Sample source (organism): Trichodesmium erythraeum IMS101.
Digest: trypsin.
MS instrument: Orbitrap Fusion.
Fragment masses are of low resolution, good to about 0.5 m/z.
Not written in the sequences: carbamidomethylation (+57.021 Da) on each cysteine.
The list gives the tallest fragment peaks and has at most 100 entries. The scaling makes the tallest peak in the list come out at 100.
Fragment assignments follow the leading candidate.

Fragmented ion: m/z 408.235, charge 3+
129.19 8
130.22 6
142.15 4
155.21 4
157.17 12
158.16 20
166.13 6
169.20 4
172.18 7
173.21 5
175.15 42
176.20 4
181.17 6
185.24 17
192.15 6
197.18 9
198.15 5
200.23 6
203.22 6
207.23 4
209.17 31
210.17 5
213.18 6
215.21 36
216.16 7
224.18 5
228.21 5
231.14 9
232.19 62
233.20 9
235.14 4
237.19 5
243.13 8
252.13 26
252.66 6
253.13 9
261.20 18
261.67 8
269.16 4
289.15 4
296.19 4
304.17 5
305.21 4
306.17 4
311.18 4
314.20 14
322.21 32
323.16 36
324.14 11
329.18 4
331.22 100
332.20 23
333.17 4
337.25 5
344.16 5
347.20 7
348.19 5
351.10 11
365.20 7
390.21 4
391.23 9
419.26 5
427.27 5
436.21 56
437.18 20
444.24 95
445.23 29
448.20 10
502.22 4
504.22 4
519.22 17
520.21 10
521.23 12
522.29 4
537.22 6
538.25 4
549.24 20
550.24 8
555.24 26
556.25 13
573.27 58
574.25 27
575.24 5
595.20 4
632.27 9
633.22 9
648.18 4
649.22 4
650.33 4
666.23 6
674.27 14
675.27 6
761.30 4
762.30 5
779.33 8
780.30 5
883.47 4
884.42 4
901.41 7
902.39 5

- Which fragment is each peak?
  175.15,y1 +R
232.19,y2 +G
331.22,y3 +V
444.24,y4 +L
573.27,y5 +E
674.27,y6 +T
185.24,b2 +IA
322.21,b3 +H
436.21,b4 +N
549.24,b5 +I
779.33,b7 +TE
158.16,y1-17
314.20,y3-17
157.17,a2 or y1-18
555.24,y10^2 or y5-18
437.18,b4+i
445.23,y4+i
550.24,b5+i
574.25,y5+i
675.27,y6+i
780.30,b7+i

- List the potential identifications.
  1. IAHNITELVGR: 99%

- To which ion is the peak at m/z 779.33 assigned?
  Ion b7 is the peak at m/z 779.33: the first 7 residues (IAHNITE), charge 1+.

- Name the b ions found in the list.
  b2, b3, b4, b5 and b7.

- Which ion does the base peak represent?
  The ion at m/z 331.22 is y3, corresponding to the last 3 residues (VGR), charge 1+.